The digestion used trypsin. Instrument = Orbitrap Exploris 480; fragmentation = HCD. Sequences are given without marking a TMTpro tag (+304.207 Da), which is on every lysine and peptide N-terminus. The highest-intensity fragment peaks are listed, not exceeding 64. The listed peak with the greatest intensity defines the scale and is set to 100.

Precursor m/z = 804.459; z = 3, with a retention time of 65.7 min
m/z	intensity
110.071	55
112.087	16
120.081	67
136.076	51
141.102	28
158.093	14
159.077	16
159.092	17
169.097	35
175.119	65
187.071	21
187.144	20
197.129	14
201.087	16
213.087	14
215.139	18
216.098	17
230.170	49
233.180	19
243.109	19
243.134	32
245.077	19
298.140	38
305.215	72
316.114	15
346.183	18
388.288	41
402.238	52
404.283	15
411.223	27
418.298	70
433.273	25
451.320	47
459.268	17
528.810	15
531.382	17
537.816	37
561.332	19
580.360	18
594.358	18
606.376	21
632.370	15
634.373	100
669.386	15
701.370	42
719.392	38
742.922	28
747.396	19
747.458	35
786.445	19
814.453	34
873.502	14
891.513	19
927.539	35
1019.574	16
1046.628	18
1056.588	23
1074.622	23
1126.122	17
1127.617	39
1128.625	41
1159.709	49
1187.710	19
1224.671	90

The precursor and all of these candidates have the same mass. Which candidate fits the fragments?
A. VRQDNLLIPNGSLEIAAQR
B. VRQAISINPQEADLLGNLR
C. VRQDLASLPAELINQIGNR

Candidate C. Totals of matched b and y ions: 6 for A, 4 for B and 17 for C.

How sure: 99%
Assignments:
634.373	b9-NH3^2
1224.671	y11
305.215	tag ion
175.119	y1
402.238	b4^2
1159.709	a8
701.370	y6
1128.625	y10 M+1
1127.617	y10
298.140	PAE internal
537.816	b7^2
927.539	y8
814.453	y7
742.922	b11^2
411.223	LPAE internal
1074.622	b7
1056.588	y9
1187.710	b8
786.445	b4-NH3
1046.628	a7
346.183	y3
594.358	b8^2
459.268	y4
112.087	imm(R-NH3)
528.810	b7-H2O^2
669.386	y12^2
404.283	b1
158.093	y1-NH3